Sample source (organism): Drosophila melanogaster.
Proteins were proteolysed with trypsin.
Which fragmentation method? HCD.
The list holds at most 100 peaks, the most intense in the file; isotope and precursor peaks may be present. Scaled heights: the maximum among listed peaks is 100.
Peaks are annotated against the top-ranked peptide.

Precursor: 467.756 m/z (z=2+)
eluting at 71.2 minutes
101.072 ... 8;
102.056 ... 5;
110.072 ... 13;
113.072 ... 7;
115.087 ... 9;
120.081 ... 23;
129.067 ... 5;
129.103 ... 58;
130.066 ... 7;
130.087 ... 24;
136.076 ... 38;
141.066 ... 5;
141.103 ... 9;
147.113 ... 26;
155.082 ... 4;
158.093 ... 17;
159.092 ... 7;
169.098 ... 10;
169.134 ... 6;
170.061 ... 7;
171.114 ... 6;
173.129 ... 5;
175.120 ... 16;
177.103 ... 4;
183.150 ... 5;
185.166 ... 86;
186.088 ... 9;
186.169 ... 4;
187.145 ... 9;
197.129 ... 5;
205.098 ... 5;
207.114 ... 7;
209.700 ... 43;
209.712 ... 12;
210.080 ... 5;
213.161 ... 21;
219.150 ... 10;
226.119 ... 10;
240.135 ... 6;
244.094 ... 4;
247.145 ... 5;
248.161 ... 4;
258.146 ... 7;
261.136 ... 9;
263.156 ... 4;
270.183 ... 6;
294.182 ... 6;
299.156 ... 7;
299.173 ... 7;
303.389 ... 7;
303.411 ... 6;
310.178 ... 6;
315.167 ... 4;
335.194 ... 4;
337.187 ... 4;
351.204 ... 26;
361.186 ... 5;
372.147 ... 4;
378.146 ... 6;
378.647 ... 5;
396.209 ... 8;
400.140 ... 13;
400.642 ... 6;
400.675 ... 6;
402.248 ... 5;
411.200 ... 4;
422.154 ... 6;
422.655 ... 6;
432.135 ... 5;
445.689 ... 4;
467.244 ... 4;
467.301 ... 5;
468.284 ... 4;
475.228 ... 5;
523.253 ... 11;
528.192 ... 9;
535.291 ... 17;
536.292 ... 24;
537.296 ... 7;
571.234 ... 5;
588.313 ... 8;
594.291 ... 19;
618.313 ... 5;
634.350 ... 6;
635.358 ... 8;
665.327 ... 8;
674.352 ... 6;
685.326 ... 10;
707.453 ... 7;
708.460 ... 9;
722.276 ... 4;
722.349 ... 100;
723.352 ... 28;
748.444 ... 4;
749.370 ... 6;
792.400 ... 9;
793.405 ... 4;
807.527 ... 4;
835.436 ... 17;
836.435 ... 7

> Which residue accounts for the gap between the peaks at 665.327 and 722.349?
Measured gap 57.022 versus residue mass 57.021: a match to glycine (G).

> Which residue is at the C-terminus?
Lysine, K.

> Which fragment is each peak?
147.113 (y1); 294.182 (y2); 351.204 (y3); 523.253 (y5); 594.291 (y6); 665.327 (y7); 722.349 (y8); 835.436 (y9); 213.161 (b2); 270.183 (b3); 129.103 (y1-H2O); 130.087 (y1-NH3); 185.166 (a2); 244.094 (internal-AGD); 120.081 (imm F); 186.169 (a2 13C); 723.352 (y8 13C); 836.435 (y9 13C)

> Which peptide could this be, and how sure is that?
VLGAAGDGFK (confidence 0.99)

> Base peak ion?
Peak at m/z 722.349, assigned y8: the last 8 residues (GAAGDGFK), charge 1+.

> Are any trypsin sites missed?
None.